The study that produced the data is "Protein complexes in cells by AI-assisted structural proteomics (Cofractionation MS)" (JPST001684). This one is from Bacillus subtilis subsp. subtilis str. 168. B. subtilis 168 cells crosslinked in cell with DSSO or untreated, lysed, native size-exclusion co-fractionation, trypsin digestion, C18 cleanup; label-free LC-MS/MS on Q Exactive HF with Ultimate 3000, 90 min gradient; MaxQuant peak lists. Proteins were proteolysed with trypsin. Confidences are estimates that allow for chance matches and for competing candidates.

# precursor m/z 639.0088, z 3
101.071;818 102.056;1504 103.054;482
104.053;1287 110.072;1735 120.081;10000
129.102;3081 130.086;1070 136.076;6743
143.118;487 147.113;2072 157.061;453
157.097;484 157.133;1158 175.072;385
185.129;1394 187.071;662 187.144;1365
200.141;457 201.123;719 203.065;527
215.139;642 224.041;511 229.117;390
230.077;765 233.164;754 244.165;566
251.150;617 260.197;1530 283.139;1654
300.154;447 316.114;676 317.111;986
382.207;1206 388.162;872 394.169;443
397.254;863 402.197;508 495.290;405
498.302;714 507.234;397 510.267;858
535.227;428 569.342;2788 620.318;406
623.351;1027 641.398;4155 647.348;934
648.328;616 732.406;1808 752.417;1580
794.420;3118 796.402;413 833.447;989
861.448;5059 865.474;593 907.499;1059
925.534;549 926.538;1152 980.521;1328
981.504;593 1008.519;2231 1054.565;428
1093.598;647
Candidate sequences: {"RVLEAYEFLFSYHLK": 0.99}
PTMs: none
Formula: C93H135N21O23
Error: +0.3 ppm
Explained intensity: 60%
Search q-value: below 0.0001
Protein: Methylthioribulose-1-phosphate dehydratase (mtnB, O31668)
Species: Bacillus subtilis
Precursor neutral mass: 1914.005 Da
Peak identities: immonium E 102.056, immonium H 110.072, b2-NH3 2+ 120.081, y1-H2O 129.102, y1-NH3 130.086, immonium Y 136.076, y1 147.113, int. HL 251.150, y2 260.197, int. SYH 388.162, y3 397.254, b4 498.302, int. FSYH 535.227, b5 569.342, y5 647.348, b6 732.406, y6 794.420, a7 833.447, b7 861.448, y7 907.499, a8 980.521, b8 1008.519, y8 1054.565